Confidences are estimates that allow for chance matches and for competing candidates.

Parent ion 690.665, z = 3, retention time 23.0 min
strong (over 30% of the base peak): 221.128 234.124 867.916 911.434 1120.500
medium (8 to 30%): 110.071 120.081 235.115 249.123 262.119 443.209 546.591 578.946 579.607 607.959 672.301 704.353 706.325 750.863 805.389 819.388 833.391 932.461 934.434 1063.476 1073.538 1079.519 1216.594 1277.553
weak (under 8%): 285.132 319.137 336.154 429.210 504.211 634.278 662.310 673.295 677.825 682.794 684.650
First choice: TFSPHFHHFVEQC[Carbamidomethyl]LQR, confident, 99%
PTMs: carbamidomethylation on C13
Explained intensity: 60%
Cleavages seen: 9 of 15
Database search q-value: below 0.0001
Protein match: STE20-related kinase adapter protein alpha (STRADA, Q7RTN6)
Protein positions: 347-362
Taxon: Homo sapiens
Observed mass: 2068.973 Da
Order not fixed by the main ion series: T1-F2, F6-H7, Q12-R16
Fragment matches: 110.071 (immonium H), 120.081 (immonium F), 221.128 (a2), 249.123 (b2), 285.132 (internal-HF), 336.154 (b3), 578.946 (y13^3), 607.959 (y14^3), 684.650 (parent-H2O^3), 704.353 (y5), 750.863 (y11^2), 819.388 (y12^2), 833.391 (y6), 867.916 (y13^2), 911.434 (y14^2), 932.461 (y7), 1079.519 (y8), 1120.500 (b9-H2O), 1216.594 (y9)

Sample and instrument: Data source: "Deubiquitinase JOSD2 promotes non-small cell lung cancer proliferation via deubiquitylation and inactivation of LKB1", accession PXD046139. Sampled organism(s): Homo sapiens. Recorded for this sample: material: cell lysate affinity pull-down. The proteins had been digested by trypsin. MS/MS on Q Exactive Plus, fragmentation by HCD.